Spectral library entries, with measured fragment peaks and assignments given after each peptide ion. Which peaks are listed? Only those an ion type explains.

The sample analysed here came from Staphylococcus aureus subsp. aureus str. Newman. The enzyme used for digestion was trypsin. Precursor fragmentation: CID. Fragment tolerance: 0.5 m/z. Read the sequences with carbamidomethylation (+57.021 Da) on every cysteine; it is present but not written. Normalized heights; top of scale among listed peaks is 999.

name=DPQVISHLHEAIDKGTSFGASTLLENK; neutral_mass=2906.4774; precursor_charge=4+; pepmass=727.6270
  390.25	97 <y3>
  440.22	99 <b4>
  503.36	142 <y4>
  514.41	115 <b9^2>
  605.40	84 <b11-18^2>
  614.48	539 <b11^2>
  616.48	91 <y5>
  717.59	136 <y6>
  759.32	382 <b7-18>
  760.35	154 <b7-18+i>
  785.94	185 <y22^3>
  804.56	204 <y7>
  823.79	999 <y23^3>
  856.71	497 <y24^3>
  875.75	92 <y8>
  876.69	183 <y17^2>
  932.45	278 <y9>
  941.32	150 <y18^2>
  1009.79	99 <y19^2>
  1052.92	144 <b20^2>
  1227.61	264 <b11>
  1228.58	168 <b11+i>
Assignment confidence: firm, 99%

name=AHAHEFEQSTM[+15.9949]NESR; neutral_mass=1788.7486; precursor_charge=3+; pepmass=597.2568
  347.23	49 <b6^2>
  391.19	44 <y3>
  402.67	148 <b7-18^2>
  411.74	224 <b7^2 or y7-18^2>
  417.25	44 <b4>
  475.82	999 <b8^2>
  484.66	45 <y8^2>
  505.31	209 <y4>
  506.26	53 <y4+i>
  510.35	184 <b9-18^2 or b13^3>
  519.37	338 <b9^2>
  546.42	60 <b5>
  561.02	191 <b10-18^2>
  569.88	267 <b10^2>
  643.31	82 <b11^2>
  652.29	291 <y5>
  653.26	69 <y5+i>
  693.36	141 <b6>
  753.36	293 <y6>
  754.36	54 <y6+i>
  765.05	107 <b13^2>
  791.56	125 <y13^2>
  822.41	196 <b7>
  840.32	368 <y7>
  950.51	163 <b8>
  951.49	71 <b8+i>
  968.49	87 <y8>
Assignment confidence: firm, 99%

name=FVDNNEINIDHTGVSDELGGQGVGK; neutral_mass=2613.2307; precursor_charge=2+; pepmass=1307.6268
  815.56	131 <b7-17>
  832.48	118 <b7>
  844.65	339 <y9>
  892.06	136 <y18^2>
  929.61	129 <b8-17>
  959.60	125 <y10>
  1046.55	393 <y11>
  1047.70	125 <y11+i>
  1127.50	999 <y22^2>
  1128.13	138 <b21^2>
  1145.71	133 <y12>
  1157.57	175 <b10-17>
  1174.61	172 <b10>
  1184.99	426 <y23^2>
  1202.80	270 <y13>
  1206.43	198 <b23^2>
  1283.77	195 <a11>
  1412.76	288 <b12>
  1440.87	835 <y15>
  1441.85	554 <y15+i>
  1538.90	173 <y16-17>
  1551.77	146 <b14-17>
  1555.88	517 <y16>
  1556.83	263 <y16+i>
  1568.84	164 <b14>
  1637.96	160 <b15-18>
  1655.97	193 <b15>
  1669.03	261 <y17>
  1670.16	225 <y17+i>
  1752.89	180 <b16-18>
  1770.96	399 <b16>
  1771.88	287 <b16+i>
  1882.93	134 <b17-17>
  1896.07	172 <y19>
  1897.14	166 <y19+i>
  1900.07	217 <b17>
Assignment confidence: firm, 99%